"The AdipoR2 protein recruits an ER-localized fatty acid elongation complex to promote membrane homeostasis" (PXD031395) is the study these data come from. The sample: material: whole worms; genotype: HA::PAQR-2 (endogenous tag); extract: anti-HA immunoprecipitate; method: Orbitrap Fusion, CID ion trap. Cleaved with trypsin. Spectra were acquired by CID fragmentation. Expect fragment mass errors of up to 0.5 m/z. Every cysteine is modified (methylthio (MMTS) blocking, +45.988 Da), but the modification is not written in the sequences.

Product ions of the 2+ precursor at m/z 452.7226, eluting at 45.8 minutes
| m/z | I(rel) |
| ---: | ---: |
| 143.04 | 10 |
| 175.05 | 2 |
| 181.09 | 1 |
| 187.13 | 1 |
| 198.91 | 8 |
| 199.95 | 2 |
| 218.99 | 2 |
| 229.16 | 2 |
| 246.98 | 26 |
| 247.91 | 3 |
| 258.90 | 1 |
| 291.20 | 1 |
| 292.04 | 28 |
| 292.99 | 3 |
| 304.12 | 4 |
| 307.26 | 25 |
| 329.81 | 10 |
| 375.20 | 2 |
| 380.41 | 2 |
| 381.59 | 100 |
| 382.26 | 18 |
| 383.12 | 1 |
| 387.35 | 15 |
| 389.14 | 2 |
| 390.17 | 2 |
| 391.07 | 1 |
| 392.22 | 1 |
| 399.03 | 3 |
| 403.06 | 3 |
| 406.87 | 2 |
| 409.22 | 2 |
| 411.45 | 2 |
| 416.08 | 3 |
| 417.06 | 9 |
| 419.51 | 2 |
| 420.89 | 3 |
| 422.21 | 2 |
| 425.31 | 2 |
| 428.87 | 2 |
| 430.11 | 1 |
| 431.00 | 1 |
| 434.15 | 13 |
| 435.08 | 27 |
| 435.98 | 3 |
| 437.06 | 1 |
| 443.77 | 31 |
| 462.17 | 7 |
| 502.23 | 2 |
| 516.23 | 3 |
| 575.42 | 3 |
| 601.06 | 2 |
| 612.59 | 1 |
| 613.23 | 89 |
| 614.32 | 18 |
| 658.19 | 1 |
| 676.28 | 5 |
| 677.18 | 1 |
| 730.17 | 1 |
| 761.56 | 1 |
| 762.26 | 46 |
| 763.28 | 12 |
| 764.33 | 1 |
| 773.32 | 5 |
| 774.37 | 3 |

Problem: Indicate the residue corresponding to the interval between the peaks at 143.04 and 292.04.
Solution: Peak-to-peak difference 149.00; matches cysteine (C) with methylthio (MMTS) blocking, residue mass 149.00.

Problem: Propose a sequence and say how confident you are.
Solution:
- AACPIVER (99%)

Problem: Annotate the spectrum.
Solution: b2+ at 143.04, y1+ at 175.05, b3+ at 292.04, y2+ at 304.12, y5++ at 307.26, y6++ at 381.59, y3+ at 403.06, y7++ at 417.06, prec-H2O++ at 443.77, b5+ at 502.23, y4+ at 516.23, y5+ at 613.23, y5+ iso1 at 614.32, y6+ at 762.26, y6+ iso1 at 763.28

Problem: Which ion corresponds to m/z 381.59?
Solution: Ion: y6++. m/z: 381.59. Corresponds to the last 6 residues (CPIVER), charge 2+.

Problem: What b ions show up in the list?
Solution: b2, b3 and b5.

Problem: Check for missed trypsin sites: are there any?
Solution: No missed sites.

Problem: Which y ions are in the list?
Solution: y1, y2, y3, y4, y5, y6 and y7.